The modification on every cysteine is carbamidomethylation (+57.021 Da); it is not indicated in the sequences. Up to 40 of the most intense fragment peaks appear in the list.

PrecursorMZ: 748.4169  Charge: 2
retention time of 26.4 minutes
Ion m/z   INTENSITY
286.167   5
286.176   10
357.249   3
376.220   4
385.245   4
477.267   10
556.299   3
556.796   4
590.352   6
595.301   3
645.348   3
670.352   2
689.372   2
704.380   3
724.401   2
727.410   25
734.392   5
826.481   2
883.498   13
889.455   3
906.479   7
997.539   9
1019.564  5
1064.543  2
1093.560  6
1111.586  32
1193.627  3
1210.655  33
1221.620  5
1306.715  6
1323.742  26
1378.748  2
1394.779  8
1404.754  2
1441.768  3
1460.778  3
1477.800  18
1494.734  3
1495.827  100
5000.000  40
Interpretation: TALVNNGVHLTTQK
Estimated confidence: very high, 99%
Modifications: none
Chemical formula: C64H110N20O21
Share of listed intensity explained: 74%
Stretches of unproven order: T12-K14
Peak labels:
* 376.220 = y3
* 477.267 = y4
* 590.352 = y5
* 727.410 = y6
* 826.481 = y7
* 883.498 = y8
* 997.539 = y9
* 1111.586 = y10
* 556.299 = y10++
* 1210.655 = y11
* 1323.742 = y12
* 1394.779 = y13
* 286.176 = b3
* 385.245 = b4
* 670.352 = b7
* 906.479 = b9
* 1019.564 = b10
* 1193.627 = y11-NH3
* 1306.715 = y12-NH3
* 689.372 = y13-NH3++
* 889.455 = b9-NH3
* 357.249 = a4
* 1495.827 = p

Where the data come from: The sample analysed here came from Adineta vaga. Recorded for this sample: material: whole animal soluble protein extract. Enzymatic digestion was performed using trypsin. Analysis was carried out on timsTOF Pro.